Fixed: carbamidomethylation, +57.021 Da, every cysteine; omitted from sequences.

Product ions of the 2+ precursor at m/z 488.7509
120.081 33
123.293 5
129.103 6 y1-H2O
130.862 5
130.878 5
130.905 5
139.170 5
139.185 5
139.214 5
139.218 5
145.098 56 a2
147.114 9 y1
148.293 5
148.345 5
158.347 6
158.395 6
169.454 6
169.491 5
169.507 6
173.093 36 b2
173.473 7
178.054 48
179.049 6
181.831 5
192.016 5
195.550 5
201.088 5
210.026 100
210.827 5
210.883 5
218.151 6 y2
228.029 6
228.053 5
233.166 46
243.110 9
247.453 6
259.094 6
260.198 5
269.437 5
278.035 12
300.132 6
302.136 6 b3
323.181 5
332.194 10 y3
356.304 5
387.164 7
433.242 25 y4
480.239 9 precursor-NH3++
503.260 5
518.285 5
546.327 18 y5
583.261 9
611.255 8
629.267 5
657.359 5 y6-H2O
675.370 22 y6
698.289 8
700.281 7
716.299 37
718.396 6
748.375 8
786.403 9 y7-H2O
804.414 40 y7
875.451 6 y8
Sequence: TAEEITNAK
P(correct): 99%
Mass error: -0.0 ppm; Backbone bonds with an ion: 8 of 8; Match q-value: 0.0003; Protein match: Exported protein (KsCSTR_28510, A0A2C9CKJ6); Species: Kuenenia stuttgartiensis; Neutral mass: 975.487 Da; Residues the ladder does not order: none

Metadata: The sample derives from Candidatus Kuenenia stuttgartensis. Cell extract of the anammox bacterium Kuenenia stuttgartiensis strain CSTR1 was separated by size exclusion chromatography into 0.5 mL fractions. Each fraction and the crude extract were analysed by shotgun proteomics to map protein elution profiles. Experimental condition: run type: fraction series; strain: CSTR1; material: cell extract; extract: size exclusion fraction F17 (0.5 mL); fraction: F17. Protein cleavage by trypsin. Precursors were fragmented using HCD; instrument: Orbitrap Fusion.